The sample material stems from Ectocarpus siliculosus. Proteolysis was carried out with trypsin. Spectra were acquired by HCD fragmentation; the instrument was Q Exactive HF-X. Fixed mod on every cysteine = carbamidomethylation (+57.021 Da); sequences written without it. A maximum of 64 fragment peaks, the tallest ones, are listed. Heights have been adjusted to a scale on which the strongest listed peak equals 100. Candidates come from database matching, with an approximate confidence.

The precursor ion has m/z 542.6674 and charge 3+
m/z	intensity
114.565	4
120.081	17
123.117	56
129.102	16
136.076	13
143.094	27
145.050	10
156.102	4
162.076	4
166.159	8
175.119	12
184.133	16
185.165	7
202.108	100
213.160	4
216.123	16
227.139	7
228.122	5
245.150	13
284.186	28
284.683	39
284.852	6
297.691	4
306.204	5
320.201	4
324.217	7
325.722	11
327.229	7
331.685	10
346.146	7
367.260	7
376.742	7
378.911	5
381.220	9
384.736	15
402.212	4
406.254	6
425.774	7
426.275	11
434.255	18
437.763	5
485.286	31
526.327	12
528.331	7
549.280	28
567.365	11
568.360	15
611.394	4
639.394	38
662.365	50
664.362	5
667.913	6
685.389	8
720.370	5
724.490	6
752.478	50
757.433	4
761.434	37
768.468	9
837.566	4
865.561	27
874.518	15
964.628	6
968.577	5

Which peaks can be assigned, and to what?
mz,ion
175.119,y1
434.255,y3
549.280,y4
662.365,y5
331.685,y5^2
761.434,y6
381.220,y6^2
874.518,y7
437.763,y7^2
568.360,b5
284.683,b5^2
639.394,b6
320.201,b6^2
752.478,b7
376.742,b7^2
865.561,b8
964.628,b9
837.566,a8

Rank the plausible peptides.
{"VRQIAALLVLDKMR": 0.99}

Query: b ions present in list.
b5, b6, b7, b8 and b9.

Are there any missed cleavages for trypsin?
The number of missed sites is 2: after R2 and K12.